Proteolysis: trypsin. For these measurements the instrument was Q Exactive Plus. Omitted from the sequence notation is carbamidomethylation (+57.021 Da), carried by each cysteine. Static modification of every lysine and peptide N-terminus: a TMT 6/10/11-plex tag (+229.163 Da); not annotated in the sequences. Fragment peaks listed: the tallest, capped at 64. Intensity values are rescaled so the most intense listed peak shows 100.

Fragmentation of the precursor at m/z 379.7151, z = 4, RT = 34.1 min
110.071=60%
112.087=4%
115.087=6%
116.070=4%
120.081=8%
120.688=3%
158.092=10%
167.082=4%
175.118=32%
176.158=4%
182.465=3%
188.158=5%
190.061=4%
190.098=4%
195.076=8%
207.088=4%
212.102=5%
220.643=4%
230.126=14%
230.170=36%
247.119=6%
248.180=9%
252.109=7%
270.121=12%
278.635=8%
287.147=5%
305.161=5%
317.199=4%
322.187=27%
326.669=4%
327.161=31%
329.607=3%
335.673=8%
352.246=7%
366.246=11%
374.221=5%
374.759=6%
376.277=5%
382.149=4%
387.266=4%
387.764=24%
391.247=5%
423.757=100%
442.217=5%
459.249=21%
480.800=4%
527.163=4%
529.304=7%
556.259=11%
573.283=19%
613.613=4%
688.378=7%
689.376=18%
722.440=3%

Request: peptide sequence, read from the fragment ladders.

The precursor has m/z 379.7151 and charge 4+, which gives a neutral mass of 1514.831 Da.

y series, C-terminal end first, starting from the mass of water plus a proton (19.018):
y1 175.118: +156.100 = R
y2 322.187: +147.069 = F
y3 459.249: +137.062 = H
y4 573.283: +114.034 = N
End of the y ladder to MH+: 942.56 = a stretch of undetermined residues

b ions read from the N-terminal end; the starting point is a proton (1.007):
b1 317.199: +316.192 = S with the terminal +229.16
b2 374.221: +57.022 = G

Across the two ladders, b 374.221 to the complement of y 573.283: 569.34 = a stretch of undetermined residues

From these steps alone: SG[569.34 Da]NHFR.

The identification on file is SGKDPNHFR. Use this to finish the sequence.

- K[+229.1629]DP: calculated 569.338, observed 569.34
The peptide's calculated mass is 1514.836 Da.

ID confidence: very high, 99%
Identified fragments: 423.76 (b4++) | 110.07 (immonium H) | 230.17 (cleaved tag) | 175.12 (y1+) | 327.16 (y5-NH3++) | 322.19 (y2+) | 459.25 (y3+) | 573.28 (y4+) | 230.13 (y3++) | 556.26 (y4-NH3+) | 366.25 (b3++) | 158.09 (y1-NH3+) | 120.08 (immonium F) | 278.64 (y4-NH3++) | 335.67 (y5++) | 529.30 (b6++) | 252.11 (internal NH) | 374.22 (b2+) | 287.15 (y4++) | 442.22 (y3-NH3+) | 305.16 (y2-NH3+) | 212.10 (internal PN) | 317.20 (b1+) | 112.09 (immonium R-NH3)